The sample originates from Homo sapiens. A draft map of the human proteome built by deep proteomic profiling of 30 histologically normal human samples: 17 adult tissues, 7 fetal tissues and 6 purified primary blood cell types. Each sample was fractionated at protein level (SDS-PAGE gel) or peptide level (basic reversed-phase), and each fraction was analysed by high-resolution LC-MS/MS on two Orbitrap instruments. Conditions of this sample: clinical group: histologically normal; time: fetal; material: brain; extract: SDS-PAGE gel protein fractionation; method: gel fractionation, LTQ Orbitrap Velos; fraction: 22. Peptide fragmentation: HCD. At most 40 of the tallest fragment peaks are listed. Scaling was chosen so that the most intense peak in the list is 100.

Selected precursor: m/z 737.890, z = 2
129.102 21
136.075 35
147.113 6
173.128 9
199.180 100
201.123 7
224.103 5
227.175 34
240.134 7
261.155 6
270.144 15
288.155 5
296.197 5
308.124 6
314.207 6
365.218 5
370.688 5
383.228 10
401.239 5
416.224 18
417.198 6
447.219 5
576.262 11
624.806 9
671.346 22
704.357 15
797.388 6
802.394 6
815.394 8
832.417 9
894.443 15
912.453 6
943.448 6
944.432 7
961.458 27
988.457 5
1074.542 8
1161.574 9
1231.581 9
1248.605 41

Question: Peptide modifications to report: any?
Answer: The answer is no.

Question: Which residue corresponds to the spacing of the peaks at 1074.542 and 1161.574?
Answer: The gap equals 87.032 and corresponds to serine (S), which has a residue mass of 87.032.

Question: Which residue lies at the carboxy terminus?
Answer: G = glycine.

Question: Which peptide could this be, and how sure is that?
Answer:
1. IISSIEQKEENKG (almost certain)

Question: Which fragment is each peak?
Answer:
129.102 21 unassigned
136.075 35 unassigned
147.113 6 unassigned
173.128 9 int. IS-28
199.180 100 a(2)
201.123 7 int. IS
224.103 5 unassigned
227.175 34 b(2)
240.134 7 unassigned
261.155 6 unassigned
270.144 15 int. ISS-18
288.155 5 int. ISS
296.197 5 b(3)-18
308.124 6 unassigned
314.207 6 b(3)
365.218 5 unassigned
370.688 5 unassigned
383.228 10 b(4)-18
401.239 5 b(4)
416.224 18 unassigned
417.198 6 int. SSIE
447.219 5 y(4)
576.262 11 y(5)
624.806 9 y(11)(2+)
671.346 22 unassigned
704.357 15 y(6)
797.388 6 unassigned
802.394 6 unassigned
815.394 8 y(7)-17
832.417 9 y(7)
894.443 15 unassigned
912.453 6 unassigned
943.448 6 y(8)-18
944.432 7 y(8)-17
961.458 27 y(8)
988.457 5 unassigned
1074.542 8 y(9)
1161.574 9 y(10)
1231.581 9 y(11)-17
1248.605 41 y(11)

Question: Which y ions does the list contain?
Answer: y4, y5, y6, y7, y8, y9, y10 and y11.

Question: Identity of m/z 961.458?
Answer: The peak at m/z 961.458 comes from y(8), that is, the last 8 residues (EQKEENKG), charge 1+.

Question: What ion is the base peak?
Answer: m/z 199.180 is assigned as a(2), that is, the first 2 residues (II), charge 1+, minus CO.

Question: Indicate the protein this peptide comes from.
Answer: 14-3-3 protein epsilon (YWHAE, P62258), residues 62 to 74.